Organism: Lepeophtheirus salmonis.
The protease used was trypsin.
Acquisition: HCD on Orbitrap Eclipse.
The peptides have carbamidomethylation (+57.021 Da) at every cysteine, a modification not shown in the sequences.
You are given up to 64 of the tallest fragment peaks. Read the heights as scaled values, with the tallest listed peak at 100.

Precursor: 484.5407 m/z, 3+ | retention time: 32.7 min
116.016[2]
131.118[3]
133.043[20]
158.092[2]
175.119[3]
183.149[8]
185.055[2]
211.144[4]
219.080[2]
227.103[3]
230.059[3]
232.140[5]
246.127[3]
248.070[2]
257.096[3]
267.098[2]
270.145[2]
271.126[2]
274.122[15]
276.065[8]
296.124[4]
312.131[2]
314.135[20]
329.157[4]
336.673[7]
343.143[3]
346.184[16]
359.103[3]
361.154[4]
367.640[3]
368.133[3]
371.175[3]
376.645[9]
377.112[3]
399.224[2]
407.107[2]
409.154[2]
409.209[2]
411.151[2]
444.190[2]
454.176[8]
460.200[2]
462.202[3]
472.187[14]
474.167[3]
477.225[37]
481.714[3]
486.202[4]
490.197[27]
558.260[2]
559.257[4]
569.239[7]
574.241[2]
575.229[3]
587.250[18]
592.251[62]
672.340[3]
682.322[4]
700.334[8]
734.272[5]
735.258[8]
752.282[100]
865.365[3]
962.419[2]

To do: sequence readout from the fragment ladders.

A precursor at m/z 484.5407 with charge 3+ means a neutral mass of 1450.600 Da.

y ions in order from the C-terminus, measured from water plus a proton (19.018):
y1 175.119: +156.101 = R
y2 232.140: +57.021 = G
y3 346.184: +114.044 = N
y4 477.225: +131.041 = M
y5 592.251: +115.026 = D
y6 752.282: +160.031 = C(+57.02)
y7 865.365: +113.083 = L/I
y8 962.419: +97.054 = P
Spacing between the final y ion and MH+: 489.19 = an unread stretch

b fragments, read from the N-terminus, starting with one proton (1.007):
b2 274.122: +273.115 = a gap consistent with C(+57.02) + L/I, or S + W
b3 361.154: +87.032 = S
b4 490.197: +129.043 = E
b5 587.250: +97.053 = P
b6 700.334: +113.084 = L/I

Partial sequence: <gap 273.115>SEPLCDMNGR. Any L could be I.

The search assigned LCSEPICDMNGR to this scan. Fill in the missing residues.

273.115 = LC(+57.02) (calculated 273.115)
The whole peptide comes to 1450.600 Da, against 1450.600 measured.

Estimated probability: 99%
Matched peaks:
y1 +R: 175.119
y2 +G: 232.140
y3 +N: 346.184
y4 +M: 477.225
y5 +D: 592.251
y6 +C: 752.282
y6++: 376.645
y7 +I: 865.365
y8 +P: 962.419
y8++: 481.714
b2 +LC: 274.122
b3 +S: 361.154
b4 +E: 490.197
b5 +P: 587.250
b6 +I: 700.334
y1-NH3: 158.092
y3-NH3: 329.157
y4-NH3: 460.200
y5-H2O: 574.241
y5-NH3: 575.229
y6-H2O: 734.272
y6-NH3: 735.258
y6-H2O++: 367.640
y6-NH3++: 368.133
b3-H2O: 343.143
b4-H2O: 472.187
b5-H2O: 569.239
b6-H2O: 682.322
a2: 246.127
a4: 462.202
a5: 559.257
a6: 672.340
int PI-CO: 183.149
int PI: 211.144
int EP: 227.103
int CS-H2O: 230.059
int CS: 248.070
int CD: 276.065
int SEP-H2O: 296.124
int SEP: 314.135
int CSE-H2O: 359.103
int PIC: 371.175
int CSE: 377.112
int CDM: 407.107
int CSEP: 474.167
int PICD: 486.202
Imm-C(cam): 133.043